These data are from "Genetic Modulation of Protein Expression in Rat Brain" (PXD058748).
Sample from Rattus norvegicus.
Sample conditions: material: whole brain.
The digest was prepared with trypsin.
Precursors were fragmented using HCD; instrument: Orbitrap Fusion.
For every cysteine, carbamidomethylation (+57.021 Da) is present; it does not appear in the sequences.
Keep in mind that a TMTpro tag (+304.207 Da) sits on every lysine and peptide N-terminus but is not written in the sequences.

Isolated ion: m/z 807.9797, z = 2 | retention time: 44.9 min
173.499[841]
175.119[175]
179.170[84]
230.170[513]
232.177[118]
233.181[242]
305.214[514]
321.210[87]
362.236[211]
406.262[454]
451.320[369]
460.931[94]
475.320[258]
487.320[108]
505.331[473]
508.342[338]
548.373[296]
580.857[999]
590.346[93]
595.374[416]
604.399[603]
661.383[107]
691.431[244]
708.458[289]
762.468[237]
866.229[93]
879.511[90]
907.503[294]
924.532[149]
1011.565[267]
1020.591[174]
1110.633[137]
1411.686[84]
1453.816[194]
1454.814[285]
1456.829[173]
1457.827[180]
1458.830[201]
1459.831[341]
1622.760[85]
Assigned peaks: cleaved tag (305.214) | b(1) (406.262) | y(1) (451.320) | b(2)-H2O (487.320) | b(2) (505.331) | y(2) (508.342) | y(3) (595.374) | b(3) (604.399) | b(4) (691.431) | y(4) (708.458) | a(6) (879.511) | b(6) (907.503) | y(6) (924.532) | y(7) (1011.565) | b(7) (1020.591) | y(8) (1110.633)
Top candidate: TVVSSEISGK (confidence 99%)
Modifications: only the fixed ones; Chemical formula: C58[13C]14H125N13[15N]4O23; Calculated mass: 1613.9485 Da; Matched intensity: 45%; Bond coverage: 8 of 9; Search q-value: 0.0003; Protein's organism: Rattus norvegicus; Observed mass: 1613.945 Da; Order not fixed by the main ion series: S5-E6